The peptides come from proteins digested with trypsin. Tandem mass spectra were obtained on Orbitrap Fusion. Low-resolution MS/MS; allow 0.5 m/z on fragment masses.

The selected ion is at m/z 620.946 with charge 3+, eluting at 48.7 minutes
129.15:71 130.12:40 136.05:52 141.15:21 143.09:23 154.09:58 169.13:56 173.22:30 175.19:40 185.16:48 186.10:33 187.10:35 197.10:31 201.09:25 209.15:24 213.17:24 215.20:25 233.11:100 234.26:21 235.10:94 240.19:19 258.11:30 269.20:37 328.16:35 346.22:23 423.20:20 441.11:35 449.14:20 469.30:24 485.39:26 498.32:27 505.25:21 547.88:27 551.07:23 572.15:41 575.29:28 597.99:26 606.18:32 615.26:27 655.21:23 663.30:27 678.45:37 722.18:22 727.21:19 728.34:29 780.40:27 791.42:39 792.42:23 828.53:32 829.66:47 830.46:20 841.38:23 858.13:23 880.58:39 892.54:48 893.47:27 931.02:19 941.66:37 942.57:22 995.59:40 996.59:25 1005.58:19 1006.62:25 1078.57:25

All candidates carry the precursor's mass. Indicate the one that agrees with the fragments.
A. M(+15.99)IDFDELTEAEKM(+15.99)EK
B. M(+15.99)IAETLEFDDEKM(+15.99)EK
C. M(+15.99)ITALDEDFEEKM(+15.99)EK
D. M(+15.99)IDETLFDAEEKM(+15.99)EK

(D)
Matches (b and y ions) = 6 for A, 3 for B, 3 for C and 11 for D.

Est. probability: 99%
Matched peaks: 423.20 is y3, 880.58 is y7, 441.11 is y7 2+, 995.59 is y8, 498.32 is y8 2+, 572.15 is y9 2+, 505.25 is b4, 606.18 is b5, 129.15 is y1-H2O, 233.11 is a2, 615.26 is precursor-H2O 3+, 996.59 is y8 isotope